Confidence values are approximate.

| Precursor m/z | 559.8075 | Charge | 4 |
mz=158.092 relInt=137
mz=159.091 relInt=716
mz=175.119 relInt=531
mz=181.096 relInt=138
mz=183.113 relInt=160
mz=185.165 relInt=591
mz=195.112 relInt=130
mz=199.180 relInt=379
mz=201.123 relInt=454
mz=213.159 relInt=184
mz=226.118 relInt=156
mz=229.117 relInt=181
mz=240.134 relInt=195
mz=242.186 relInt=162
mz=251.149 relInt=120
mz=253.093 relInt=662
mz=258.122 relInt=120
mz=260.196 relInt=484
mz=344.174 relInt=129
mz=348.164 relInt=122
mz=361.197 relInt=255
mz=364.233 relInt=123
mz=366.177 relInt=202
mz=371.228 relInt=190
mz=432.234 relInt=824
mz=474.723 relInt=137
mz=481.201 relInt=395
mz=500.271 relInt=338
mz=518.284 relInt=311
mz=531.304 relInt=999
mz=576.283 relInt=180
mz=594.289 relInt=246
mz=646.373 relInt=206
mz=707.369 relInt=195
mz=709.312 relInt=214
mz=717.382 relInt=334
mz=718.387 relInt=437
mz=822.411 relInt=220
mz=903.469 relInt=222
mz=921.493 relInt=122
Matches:
1. LLHDIDLDKEVDALKEELK: 0.90
Chemical formula: C99H166N24O34; Share of listed intensity explained: 27%; Backbone bonds with an ion: 6 of 18; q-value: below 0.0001; Protein: DNA-directed RNA polymerase subunit beta' (rpoC, A0A0B6AHY8); Protein positions: 178-196; Observed mass: 2235.201 Da; Residues the ladder does not order: L1-H3, I5-D6, L7-L14, L18-K19
Fragment assignments:
- a2, 199.180
- b4^2+, 240.134
- y2-H2O, 242.186
- y2, 260.196
- b3, 364.233
- internal LHD, 366.177
- y3-H2O, 371.228
- internal HDID, 481.201
- y4-H2O, 500.271
- y4, 518.284
- y5, 646.373
- b6, 707.369

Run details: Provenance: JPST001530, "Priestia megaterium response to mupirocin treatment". Sample: Priestia megaterium NBRC 15308 = ATCC 14581. Conditions of this sample: strain: NBRC 15308 (ATCC 14581). The proteins underwent trypsin digestion. Source instrument: Q Exactive.